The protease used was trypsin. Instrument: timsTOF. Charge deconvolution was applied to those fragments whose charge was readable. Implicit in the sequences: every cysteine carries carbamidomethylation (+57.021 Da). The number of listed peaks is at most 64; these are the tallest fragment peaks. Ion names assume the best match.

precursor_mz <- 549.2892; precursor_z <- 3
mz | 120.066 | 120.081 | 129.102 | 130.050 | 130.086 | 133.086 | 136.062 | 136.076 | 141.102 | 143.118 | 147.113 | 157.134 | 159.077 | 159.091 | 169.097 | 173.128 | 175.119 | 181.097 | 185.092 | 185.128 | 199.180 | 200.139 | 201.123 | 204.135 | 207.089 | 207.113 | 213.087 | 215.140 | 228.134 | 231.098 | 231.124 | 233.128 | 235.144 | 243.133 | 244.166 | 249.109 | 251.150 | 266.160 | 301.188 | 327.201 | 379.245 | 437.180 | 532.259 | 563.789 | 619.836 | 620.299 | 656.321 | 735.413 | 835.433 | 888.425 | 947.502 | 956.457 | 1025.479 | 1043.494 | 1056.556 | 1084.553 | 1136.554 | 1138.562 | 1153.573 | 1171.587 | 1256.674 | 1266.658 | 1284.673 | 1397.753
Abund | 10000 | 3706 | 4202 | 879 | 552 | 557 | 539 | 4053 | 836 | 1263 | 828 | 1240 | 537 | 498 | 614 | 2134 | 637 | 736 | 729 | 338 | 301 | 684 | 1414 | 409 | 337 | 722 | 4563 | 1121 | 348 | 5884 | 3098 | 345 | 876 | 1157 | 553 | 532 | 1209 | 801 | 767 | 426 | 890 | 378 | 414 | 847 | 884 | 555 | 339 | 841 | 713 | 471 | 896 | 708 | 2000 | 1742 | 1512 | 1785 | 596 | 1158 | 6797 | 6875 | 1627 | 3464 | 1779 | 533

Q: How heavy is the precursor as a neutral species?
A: Subtract 1.00728 from the m/z and multiply the result by 3: 1644.846 Da.

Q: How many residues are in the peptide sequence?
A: A total of 14 residues.

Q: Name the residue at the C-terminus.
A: Threonine (T)

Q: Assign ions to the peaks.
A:
* 120.066 = y_1
* 249.109 = y_2
* 1025.479 = y_9
* 1138.562 = y_10
* 266.160 = b_2
* 379.245 = b_3
* 735.413 = b_6
* 947.502 = b_8
* 1084.553 = b_9
* 1171.587 = b_10
* 1284.673 = b_11
* 1397.753 = b_12
* 231.098 = y_2-18
* 1153.573 = b_10-18
* 1266.658 = b_11-18
* 1056.556 = a_9
* 1256.674 = a_11
* 173.128 = int(SI-28)
* 185.092 = int(PD-28)
* 200.139 = int(IN-28)
* 201.123 = int(SI)
* 213.087 = int(PD)
* 215.140 = int(LE-28)
* 228.134 = int(IN)
* 243.133 = int(LE)
* 251.150 = int(HL)
* 437.180 = int(PDHS)

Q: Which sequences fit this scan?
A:
#1 KHLEINPDHSIIET | very high, 99%

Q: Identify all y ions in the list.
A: y1, y2, y9 and y10.